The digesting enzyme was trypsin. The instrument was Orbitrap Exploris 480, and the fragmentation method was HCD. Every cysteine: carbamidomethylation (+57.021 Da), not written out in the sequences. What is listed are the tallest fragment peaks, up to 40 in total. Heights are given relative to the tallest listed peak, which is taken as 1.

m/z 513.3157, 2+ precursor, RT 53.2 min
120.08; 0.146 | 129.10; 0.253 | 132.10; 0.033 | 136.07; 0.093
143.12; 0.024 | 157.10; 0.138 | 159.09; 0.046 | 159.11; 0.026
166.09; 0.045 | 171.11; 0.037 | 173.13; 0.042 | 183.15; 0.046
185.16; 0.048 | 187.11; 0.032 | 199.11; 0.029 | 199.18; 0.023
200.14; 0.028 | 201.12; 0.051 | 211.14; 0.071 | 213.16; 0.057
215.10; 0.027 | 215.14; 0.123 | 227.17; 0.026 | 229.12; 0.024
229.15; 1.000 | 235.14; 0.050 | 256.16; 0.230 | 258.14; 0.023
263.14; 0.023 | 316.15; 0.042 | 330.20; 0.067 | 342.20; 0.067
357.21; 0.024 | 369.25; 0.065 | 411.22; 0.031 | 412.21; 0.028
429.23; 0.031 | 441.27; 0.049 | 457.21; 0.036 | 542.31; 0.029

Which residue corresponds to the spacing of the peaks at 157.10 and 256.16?
They sit 99.06 apart, and that matches valine (V) (residue mass 99.07).

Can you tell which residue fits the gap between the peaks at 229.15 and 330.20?
Gap of 101.05 observed, consistent with residue mass 101.05 for threonine (T).

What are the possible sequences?
GVVLLDVTPL
Confidence: confident, 99%
Other possibilities: none

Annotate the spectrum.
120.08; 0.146 [n/a] | 129.10; 0.253 [a2] | 132.10; 0.033 [y1] | 136.07; 0.093 [n/a]
143.12; 0.024 [n/a] | 157.10; 0.138 [b2] | 159.09; 0.046 [n/a] | 159.11; 0.026 [n/a]
166.09; 0.045 [n/a] | 171.11; 0.037 [int TP-CO] | 173.13; 0.042 [int VT-CO] | 183.15; 0.046 [n/a]
185.16; 0.048 [int VL-CO] | 187.11; 0.032 [int DV-CO] | 199.11; 0.029 [int TP] | 199.18; 0.023 [int LL-CO]
200.14; 0.028 [n/a] | 201.12; 0.051 [int VT] | 211.14; 0.071 [y2-H2O] | 213.16; 0.057 [int VL]
215.10; 0.027 [int DV] | 215.14; 0.123 [n/a] | 227.17; 0.026 [int LL] | 229.12; 0.024 [n/a]
229.15; 1.000 [y2] | 235.14; 0.050 [n/a] | 256.16; 0.230 [b3] | 258.14; 0.023 [n/a]
263.14; 0.023 [n/a] | 316.15; 0.042 [int DVT] | 330.20; 0.067 [y3] | 342.20; 0.067 [int LLD]
357.21; 0.024 [n/a] | 369.25; 0.065 [b4] | 411.22; 0.031 [n/a] | 412.21; 0.028 [n/a]
429.23; 0.031 [int LDVT] | 441.27; 0.049 [int VLLD] | 457.21; 0.036 [n/a] | 542.31; 0.029 [n/a]

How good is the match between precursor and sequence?
Taking 513.3157 as the calculated m/z, the error equals 0.0 ppm.